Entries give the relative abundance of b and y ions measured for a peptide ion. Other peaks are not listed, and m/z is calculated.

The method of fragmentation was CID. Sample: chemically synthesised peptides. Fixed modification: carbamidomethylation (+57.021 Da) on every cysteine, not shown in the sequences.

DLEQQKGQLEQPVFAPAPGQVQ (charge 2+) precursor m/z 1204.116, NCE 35
374.203 1% = y_3
431.225 1% = y_4
486.219 1% = b_4
528.278 62% = y_5
599.315 4% = y_6
614.278 3% = b_5
649.323 1% = b_11 2+
696.367 57% = y_7
742.373 4% = b_6
747.383 1% = b_13 2+
767.405 36% = y_8
799.394 7% = b_7
820.918 2% = b_14 2+
856.436 3% = b_15 2+
897.481 2% = y_17 2+
914.473 22% = y_9
927.453 16% = b_8
940.481 6% = b_17 2+
961.510 7% = y_18 2+
1013.541 6% = y_10
1017.518 4% = b_19 2+
1025.539 8% = y_19 2+
1040.537 17% = b_9
1081.547 15% = b_20 2+
1090.061 12% = y_20 2+
1110.594 100% = y_11
1131.082 62% = b_21 2+
1146.603 36% = y_21 2+
1169.580 42% = b_10
1238.653 21% = y_12
1297.638 70% = b_11
1367.695 13% = y_13
1394.691 2% = b_12
1480.779 10% = y_14
1493.759 30% = b_13
1608.838 2% = y_15
1640.828 56% = b_14
1665.859 7% = y_16
1711.865 73% = b_15
1793.954 5% = y_17
1808.918 2% = b_16
1879.955 44% = b_17
1922.013 1% = y_18
1977.008 1% = b_18

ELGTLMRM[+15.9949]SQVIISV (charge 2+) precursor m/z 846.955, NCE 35
300.155 1% = b_3
318.202 3% = y_3
401.203 1% = b_4
401.218 1% = b_7 2+
431.286 3% = y_4
514.287 1% = b_5
518.252 1% = b_9 2+
530.355 2% = y_5
582.281 4% = b_10 2+
590.315 1% = y_10 2+
631.815 42% = b_11 2+
645.328 2% = b_6
658.413 3% = y_6
688.357 100% = b_12 2+
697.381 1% = y_12 2+
725.891 2% = y_13 2+
744.899 96% = b_13 2+
782.433 2% = y_14 2+
788.415 38% = b_14 2+
801.429 3% = b_7
892.481 1% = y_8
948.464 2% = b_8
1035.496 1% = b_9
1048.582 2% = y_9
1163.555 7% = b_10
1179.622 1% = y_10
1262.623 16% = b_11
1292.707 1% = y_11
1375.707 18% = b_12
1488.791 1% = b_13

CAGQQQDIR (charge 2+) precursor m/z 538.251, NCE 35
175.119 24% = y_1
232.075 14% = b_2
266.148 1% = y_4 2+
288.203 97% = y_2
289.096 25% = b_3
330.177 2% = y_5 2+
394.206 1% = y_6 2+
403.230 20% = y_3
417.155 21% = b_4
422.717 7% = y_7 2+
458.236 6% = y_8 2+
531.289 49% = y_4
545.214 5% = b_5
659.347 46% = y_5
673.272 5% = b_6
787.406 13% = y_6
788.299 100% = b_7
844.427 57% = y_7
901.383 24% = b_8
915.464 2% = y_8

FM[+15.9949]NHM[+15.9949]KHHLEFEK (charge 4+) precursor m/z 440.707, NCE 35
147.113 11% = y_1
212.116 1% = y_3 2+
268.141 1% = y_6 3+
273.610 5% = b_4 2+
274.453 1% = b_6 3+
276.155 2% = y_2
295.111 7% = b_2
313.828 2% = y_7 3+
320.139 1% = b_7 3+
333.179 16% = y_5 2+
347.128 2% = b_5 2+
356.526 3% = y_8 3+
365.825 9% = b_8 3+
401.708 32% = y_6 2+
403.520 49% = b_9 3+
405.538 19% = y_9 3+
409.154 24% = b_3
411.175 6% = b_6 2+
423.224 28% = y_3
446.534 2% = b_10 3+
451.224 6% = y_10 3+
470.238 25% = y_7 2+
479.705 4% = b_7 2+
489.238 60% = y_11 3+
495.557 21% = b_11 3+
534.285 21% = y_8 2+
538.250 100% = y_12 3+
538.571 100% = b_12 3+
546.213 7% = b_4
548.234 27% = b_8 2+
552.266 28% = y_4
604.776 3% = b_9 2+
607.803 10% = y_9 2+
665.350 7% = y_5
669.298 11% = b_10 2+
676.332 2% = y_10 2+
693.248 4% = b_5
742.832 15% = b_11 2+
802.409 1% = y_6
821.343 2% = b_6
939.468 1% = y_7

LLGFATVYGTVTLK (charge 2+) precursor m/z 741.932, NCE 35
227.175 4% = b_2
260.197 4% = y_2
284.197 6% = b_3
361.245 14% = y_3
391.226 3% = y_7 2+
431.265 9% = b_4
460.313 12% = y_4
491.284 3% = y_9 2+
502.302 16% = b_5
526.803 4% = y_10 2+
561.361 8% = y_5
600.337 10% = y_11 2+
603.350 12% = b_6
618.382 46% = y_6
628.848 16% = y_12 2+
685.390 63% = y_13 2+
702.419 38% = b_7
781.445 100% = y_7
865.482 16% = b_8
880.514 26% = y_8
922.503 9% = b_9
981.562 47% = y_9
1023.551 3% = b_10
1052.599 33% = y_10
1122.619 2% = b_11
1199.667 8% = y_11
1223.667 4% = b_12
1256.688 34% = y_12
1336.751 4% = b_13
1369.773 1% = y_13